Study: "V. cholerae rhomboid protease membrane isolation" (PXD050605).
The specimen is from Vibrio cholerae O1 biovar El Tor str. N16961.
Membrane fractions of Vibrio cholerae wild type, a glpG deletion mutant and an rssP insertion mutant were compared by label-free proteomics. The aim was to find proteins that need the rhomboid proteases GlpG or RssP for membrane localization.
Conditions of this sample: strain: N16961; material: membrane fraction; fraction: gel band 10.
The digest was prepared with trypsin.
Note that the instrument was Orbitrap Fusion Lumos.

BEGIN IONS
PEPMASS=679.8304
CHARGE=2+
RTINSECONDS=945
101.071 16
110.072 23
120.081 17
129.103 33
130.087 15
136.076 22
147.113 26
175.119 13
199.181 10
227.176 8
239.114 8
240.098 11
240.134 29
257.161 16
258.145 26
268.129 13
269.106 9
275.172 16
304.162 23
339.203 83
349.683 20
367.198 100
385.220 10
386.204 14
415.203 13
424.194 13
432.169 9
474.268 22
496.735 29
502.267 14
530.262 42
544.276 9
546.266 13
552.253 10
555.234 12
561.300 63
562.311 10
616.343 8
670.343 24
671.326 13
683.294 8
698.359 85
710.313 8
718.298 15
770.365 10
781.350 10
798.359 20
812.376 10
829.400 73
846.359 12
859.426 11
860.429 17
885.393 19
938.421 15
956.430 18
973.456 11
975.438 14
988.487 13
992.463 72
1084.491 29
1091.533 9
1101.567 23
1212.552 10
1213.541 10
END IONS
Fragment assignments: 147.113 = y1; 275.172 = y2; 474.268 = y4; 561.300 = y5; 698.359 = y6; 349.683 = y6^2+; 829.400 = y7; 415.203 = y7^2+; 992.463 = y8; 496.735 = y8^2+; 1091.533 = y9; 546.266 = y9^2+; 268.129 = b3; 367.198 = b4; 530.262 = b5; 798.359 = b7; 885.393 = b8; 956.430 = b9; 1084.491 = b10; 1212.552 = b11; 129.103 = y1-H2O; 130.087 = y1-NH3; 257.161 = y2-H2O; 258.145 = y2-NH3; 385.220 = y3-H2O; 386.204 = y3-NH3; 544.276 = y5-NH3; 812.376 = y7-NH3; 975.438 = y8-NH3; 938.421 = b9-H2O; 240.134 = a3; 339.203 = a4; 502.267 = a5; 770.365 = a7; 269.106 = int MH; 424.194 = int HSAQ; 432.169 = int YMH; 101.071 = immonium Q; 110.072 = immonium H; 136.076 = immonium Y
Interpretation: (pyro)-QGVVYMHSAQQK [confident]
PTMs: cyclisation to pyroglutamate on the N-terminus | Chemical formula: C59H91N17O18S | Bond coverage: 9 of 11 | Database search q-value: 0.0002 | Taxon: Vibrio cholerae